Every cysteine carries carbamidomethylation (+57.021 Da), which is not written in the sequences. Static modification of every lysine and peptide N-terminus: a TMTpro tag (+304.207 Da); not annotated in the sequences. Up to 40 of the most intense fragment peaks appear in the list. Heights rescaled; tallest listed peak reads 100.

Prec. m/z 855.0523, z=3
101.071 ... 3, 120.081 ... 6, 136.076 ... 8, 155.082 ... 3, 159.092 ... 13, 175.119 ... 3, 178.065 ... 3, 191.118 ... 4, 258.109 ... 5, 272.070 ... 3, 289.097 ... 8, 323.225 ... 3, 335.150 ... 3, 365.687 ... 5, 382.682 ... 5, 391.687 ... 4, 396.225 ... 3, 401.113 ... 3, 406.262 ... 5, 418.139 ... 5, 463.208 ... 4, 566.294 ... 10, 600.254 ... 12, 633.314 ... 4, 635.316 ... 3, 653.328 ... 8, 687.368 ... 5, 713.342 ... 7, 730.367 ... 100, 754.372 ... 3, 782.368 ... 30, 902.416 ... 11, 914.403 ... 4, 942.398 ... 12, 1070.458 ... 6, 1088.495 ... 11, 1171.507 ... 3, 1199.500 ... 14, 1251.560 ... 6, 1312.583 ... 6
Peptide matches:
#1 TCSECQELYWGDPGLQCR [high, 99%]
Calculated mass: 2562.1262 Da
Precursor mass error: +3.5 ppm
Share of listed intensity explained: 87%
Backbone bonds with an ion: 15 of 17
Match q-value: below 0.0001
Source protein: Laminin subunit beta-2 (Lamb2, Q61292)
Position in protein: 1125-1142
Taxon: Mus musculus
Neutral mass: 2562.135 Da
Residues whose order the peaks leave open: G11-D12, G14-L15
Explained peaks: 175.12 -> y1, 335.15 -> y2, 463.21 -> y3, 633.31 -> y5, 730.37 -> y6, 365.69 -> y6^2, 902.42 -> y8, 1088.50 -> y9, 1251.56 -> y10, 406.26 -> b1, 566.29 -> b2, 653.33 -> b3, 782.37 -> b4, 942.40 -> b5, 1070.46 -> b6, 1199.50 -> b7, 1312.58 -> b8, 713.34 -> y6-NH3, 635.32 -> b3-H2O, 754.37 -> a4, 914.40 -> a5, 1171.51 -> a7, 155.08 -> int(PG), 258.11 -> int(QE), 289.10 -> int(CQ), 396.23 -> int(PGLQ), 418.14 -> int(ECQ), 101.07 -> imm Q, 136.08 -> imm Y, 159.09 -> imm W

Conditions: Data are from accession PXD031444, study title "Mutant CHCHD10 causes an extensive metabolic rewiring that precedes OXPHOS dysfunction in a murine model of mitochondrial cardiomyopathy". Origin (species): Mus musculus. The peptides result from digestion with trypsin. Fragment spectra were generated by HCD and measured on Orbitrap Fusion Lumos.